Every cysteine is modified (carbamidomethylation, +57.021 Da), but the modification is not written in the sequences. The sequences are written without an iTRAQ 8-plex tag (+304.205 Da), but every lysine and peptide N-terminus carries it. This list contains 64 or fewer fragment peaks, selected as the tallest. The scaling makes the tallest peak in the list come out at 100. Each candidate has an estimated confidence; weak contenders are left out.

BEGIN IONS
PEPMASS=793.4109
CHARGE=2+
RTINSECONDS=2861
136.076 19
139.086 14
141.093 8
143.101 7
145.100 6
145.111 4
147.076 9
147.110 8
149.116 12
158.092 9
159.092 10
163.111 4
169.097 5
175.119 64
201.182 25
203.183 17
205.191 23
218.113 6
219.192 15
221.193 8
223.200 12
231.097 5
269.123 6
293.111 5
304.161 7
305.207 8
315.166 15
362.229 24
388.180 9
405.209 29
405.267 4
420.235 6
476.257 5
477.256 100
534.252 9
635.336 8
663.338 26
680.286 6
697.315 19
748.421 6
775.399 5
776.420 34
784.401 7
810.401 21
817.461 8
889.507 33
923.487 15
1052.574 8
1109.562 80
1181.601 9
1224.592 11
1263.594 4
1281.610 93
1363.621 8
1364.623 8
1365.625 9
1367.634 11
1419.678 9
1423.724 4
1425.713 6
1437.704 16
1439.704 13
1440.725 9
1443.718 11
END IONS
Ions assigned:
* 175.119 = y1 +R
* 304.161 = y2 +E
* 405.209 = y3 +T
* 534.252 = y4 +E
* 697.315 = y5 +Y
* 810.401 = y6 +L
* 923.487 = y7 +L
* 1109.562 = y8 +W
* 1224.592 = y9 +D
* 362.229 = b1 +G
* 477.256 = b2 +D
* 663.338 = b3 +W
* 776.420 = b4 +L
* 889.507 = b5 +L
* 1052.574 = b6 +Y
* 1181.601 = b7 +E
* 158.092 = y1-NH3
* 388.180 = y3-NH3
* 680.286 = y5-NH3
* 635.336 = a3
* 784.401 = prec-H2O++
* 231.097 = int ET
* 293.111 = int YE
* 136.076 = imm. Y
* 159.092 = imm. W
Top candidate: GDWLLYETER
Reliability: high, 99%
Modifications: only the fixed ones | Elemental formula: C65[13C]7H108N17[15N]O22 | Calculated mass: 1584.8091 Da | Precursor mass error: -1.2 ppm | Explained intensity: 56% | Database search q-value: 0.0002

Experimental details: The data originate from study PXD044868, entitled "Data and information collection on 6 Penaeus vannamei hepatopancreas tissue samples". The sample is from Penaeus vannamei. Digestion enzyme: trypsin. Recorded on Q Exactive HF.